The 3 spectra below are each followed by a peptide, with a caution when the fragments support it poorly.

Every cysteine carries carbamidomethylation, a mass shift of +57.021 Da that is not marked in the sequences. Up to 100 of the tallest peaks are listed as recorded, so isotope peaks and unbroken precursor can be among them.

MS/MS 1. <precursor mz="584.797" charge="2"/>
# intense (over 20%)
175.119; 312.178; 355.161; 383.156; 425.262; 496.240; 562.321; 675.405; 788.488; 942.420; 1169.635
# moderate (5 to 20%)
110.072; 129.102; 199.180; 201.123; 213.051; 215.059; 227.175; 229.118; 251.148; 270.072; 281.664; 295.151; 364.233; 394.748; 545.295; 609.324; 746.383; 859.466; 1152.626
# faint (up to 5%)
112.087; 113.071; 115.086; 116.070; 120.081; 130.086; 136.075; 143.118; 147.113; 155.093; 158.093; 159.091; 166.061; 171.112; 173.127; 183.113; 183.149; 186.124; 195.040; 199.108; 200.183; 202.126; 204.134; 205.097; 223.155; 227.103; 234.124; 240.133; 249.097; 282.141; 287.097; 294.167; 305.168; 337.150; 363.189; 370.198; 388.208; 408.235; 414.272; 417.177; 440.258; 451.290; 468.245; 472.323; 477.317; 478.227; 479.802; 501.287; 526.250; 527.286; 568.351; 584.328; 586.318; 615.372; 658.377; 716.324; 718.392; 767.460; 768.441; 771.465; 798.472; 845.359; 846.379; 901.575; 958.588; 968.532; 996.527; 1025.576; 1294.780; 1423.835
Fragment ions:
129.102: y1-H2O
130.086: y1-NH3
136.075: imm Y
147.113: y1
159.091: imm W
199.180: a2
200.183: a2 isotope
227.175: b2
363.189: y3
526.250: y4
716.324: y5
845.359: y6
942.420: y7
Putative peptide: LLPEW[Trp->Kynurenin]YSEK
Confidence in the match: low, 40%
Close rivals: another sequence or form (low, 60%)

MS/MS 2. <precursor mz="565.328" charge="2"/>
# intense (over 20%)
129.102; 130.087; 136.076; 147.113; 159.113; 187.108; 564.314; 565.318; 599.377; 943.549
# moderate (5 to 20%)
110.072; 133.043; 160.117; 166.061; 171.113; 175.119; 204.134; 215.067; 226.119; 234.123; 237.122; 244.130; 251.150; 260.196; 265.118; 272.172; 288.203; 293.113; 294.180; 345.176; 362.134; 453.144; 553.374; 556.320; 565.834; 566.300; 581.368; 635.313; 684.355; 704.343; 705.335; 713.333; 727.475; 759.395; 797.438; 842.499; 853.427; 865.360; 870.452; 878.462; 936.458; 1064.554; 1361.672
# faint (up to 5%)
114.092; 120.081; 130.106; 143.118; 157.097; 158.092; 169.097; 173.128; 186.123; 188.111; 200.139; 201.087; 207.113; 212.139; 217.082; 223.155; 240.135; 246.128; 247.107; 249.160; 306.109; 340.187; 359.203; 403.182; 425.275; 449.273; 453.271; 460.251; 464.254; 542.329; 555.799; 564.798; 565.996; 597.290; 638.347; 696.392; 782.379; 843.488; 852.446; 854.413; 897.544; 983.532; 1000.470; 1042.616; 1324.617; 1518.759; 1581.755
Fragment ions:
129.102: y1-H2O
130.087: y1-NH3
130.106: y1-H2O isotope
147.113: y1
159.113: a2
160.117: a2 isotope
169.097: b2-H2O
187.108: b2
188.111: b2 isotope
217.082: internal TD
244.130: internal DK
260.196: y2
340.187: internal PT[Formyl]L
345.176: internal TDK
403.182: b4
453.271: internal PT[Formyl]LI
556.320: parent-H2O 2+
581.368: y5-H2O
599.377: y5
727.475: y6
842.499: y7
852.446: b8-H2O
853.427: b8-NH3
870.452: b8
943.549: y8
983.532: b9
1042.616: y9
Putative peptide: SVTDKPT[Formyl]LIK
Confidence in the match: fairly high, 85%
Close rivals: another sequence or form (very low, 15%)

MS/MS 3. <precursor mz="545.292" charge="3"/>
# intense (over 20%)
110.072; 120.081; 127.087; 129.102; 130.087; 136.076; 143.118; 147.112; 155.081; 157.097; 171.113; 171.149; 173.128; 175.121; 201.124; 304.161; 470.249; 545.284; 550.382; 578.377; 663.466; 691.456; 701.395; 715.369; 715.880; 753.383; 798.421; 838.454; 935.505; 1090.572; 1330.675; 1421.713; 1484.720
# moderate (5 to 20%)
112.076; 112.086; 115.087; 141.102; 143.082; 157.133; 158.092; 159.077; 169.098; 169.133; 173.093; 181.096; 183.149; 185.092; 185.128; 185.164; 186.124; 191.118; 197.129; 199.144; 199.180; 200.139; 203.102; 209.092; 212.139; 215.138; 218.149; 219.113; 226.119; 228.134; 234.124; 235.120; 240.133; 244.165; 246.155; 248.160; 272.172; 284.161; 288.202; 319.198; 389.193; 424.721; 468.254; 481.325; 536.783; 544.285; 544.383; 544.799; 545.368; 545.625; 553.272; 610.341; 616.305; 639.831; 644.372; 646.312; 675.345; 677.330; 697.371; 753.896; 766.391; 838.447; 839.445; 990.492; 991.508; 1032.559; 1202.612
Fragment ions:
112.086: imm R-NH3
158.092: y1-NH3
175.121: y1
185.092: b2-H2O
203.102: b2
284.161: b3-H2O
288.202: y2
616.305: y10 2+
644.372: b6
715.369: y12 2+
1330.675: y11
Putative peptide: TTVVSRDDENINLR with an M+2 precursor
Confidence in the match: medium, 70%
Close rivals: another sequence or form (very low, 30%)

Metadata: Organism(s): Brachypodium distachyon. The protein sample was treated with trypsin for digestion. Spectra from Q Exactive HF. Fragment peaks have been charge-reduced to 1+ wherever their charge could be determined.